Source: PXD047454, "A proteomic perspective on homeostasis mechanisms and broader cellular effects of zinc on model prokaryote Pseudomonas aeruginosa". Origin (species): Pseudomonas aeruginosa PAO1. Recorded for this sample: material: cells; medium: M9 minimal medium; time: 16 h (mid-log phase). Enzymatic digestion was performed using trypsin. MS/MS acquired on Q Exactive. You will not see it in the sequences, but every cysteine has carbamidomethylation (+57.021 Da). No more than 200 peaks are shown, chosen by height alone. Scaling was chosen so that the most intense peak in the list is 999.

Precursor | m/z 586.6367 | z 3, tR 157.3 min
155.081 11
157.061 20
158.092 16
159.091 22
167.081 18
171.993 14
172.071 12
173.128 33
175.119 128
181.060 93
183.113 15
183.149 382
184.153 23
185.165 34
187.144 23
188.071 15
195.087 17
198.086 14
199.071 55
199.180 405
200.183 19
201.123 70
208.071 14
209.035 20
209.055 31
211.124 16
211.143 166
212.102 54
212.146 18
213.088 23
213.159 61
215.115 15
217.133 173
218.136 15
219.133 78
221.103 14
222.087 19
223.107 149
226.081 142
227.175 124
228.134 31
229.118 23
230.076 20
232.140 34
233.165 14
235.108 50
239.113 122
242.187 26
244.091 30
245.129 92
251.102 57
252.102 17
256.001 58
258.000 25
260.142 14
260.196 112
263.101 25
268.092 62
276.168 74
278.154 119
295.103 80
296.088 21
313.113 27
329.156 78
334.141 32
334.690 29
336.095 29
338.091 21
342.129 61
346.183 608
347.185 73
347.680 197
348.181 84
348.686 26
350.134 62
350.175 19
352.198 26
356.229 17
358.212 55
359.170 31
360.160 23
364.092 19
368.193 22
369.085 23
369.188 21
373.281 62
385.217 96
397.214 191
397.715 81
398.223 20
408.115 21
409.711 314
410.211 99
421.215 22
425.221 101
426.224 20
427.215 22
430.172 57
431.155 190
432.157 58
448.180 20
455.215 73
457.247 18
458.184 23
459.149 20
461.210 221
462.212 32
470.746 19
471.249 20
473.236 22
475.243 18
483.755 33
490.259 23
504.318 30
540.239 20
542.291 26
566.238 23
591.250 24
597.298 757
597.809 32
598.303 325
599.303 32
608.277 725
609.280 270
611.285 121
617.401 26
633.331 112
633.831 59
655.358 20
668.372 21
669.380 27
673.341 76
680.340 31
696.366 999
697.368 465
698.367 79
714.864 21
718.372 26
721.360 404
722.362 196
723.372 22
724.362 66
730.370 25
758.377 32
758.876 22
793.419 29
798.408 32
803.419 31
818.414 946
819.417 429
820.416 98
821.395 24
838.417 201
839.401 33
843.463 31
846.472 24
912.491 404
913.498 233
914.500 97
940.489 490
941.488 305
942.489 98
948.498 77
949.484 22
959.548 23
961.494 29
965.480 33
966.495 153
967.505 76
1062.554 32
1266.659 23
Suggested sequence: LDRPDVPFPLFDNGR [99%]
Mods: none
Explained intensity: 66%
Cleavages seen: 12 of 14
Protein's organism: Pseudomonas aeruginosa
Order not fixed by the main ion series: L1-D2, P4-D5
Peak labels:
- 696.366: b6
- 818.414: y7
- 597.298: b5
- 608.277: y5
- 346.183: y3
- 940.489: b8
- 697.368: b6 M+1
- 819.417: y7 M+1
- 721.360: y6
- 912.491: a8
- 183.149: internal-PL-CO
- 598.303: b5 M+1
- 409.711: y7++
- 941.488: b8 M+1
- 609.280: y5 M+1
- 913.498: a8 M+1
- 461.210: y4
- 722.362: y6 M+1
- 397.214: b7++
- 217.133: internal-PF-CO
- 211.143: internal-PL
- 175.119: y1
- 410.211: y7++ M+1
- 820.416: y7 M+2
- 942.489: b8 M+2
- 914.500: a8 M+2
- 385.217: b3
- 245.129: internal-PF
- 397.715: b7++ M+1
- 698.367: b6 M+2
- 329.156: y3-NH3
- 347.185: y3 M+1
- 201.123: a2
- 358.212: internal-FPL
- 235.108: internal-FD-CO
- 232.140: y2
- 965.480: y8
- 599.303: b5 M+2
- 462.212: y4 M+1
- 793.419: b7
- 263.101: internal-FD
- 591.250: y5-NH3
- 229.118: b2
- 213.088: internal-PD
- 184.153: internal-PL-CO M+1
- 723.372: y6 M+2
- 473.236: internal-PLFD
- 368.193: b3-NH3
- 369.188: internal-DRP
- 668.372: a6
- 471.249: b8++ M+1
- 230.076: internal-DN
- 470.746: b8++
- 212.146: internal-PL M+1
- 158.092: y1-NH3
- 218.136: internal-PF-CO M+1
- 215.115: y2-NH3
- 172.071: internal-NG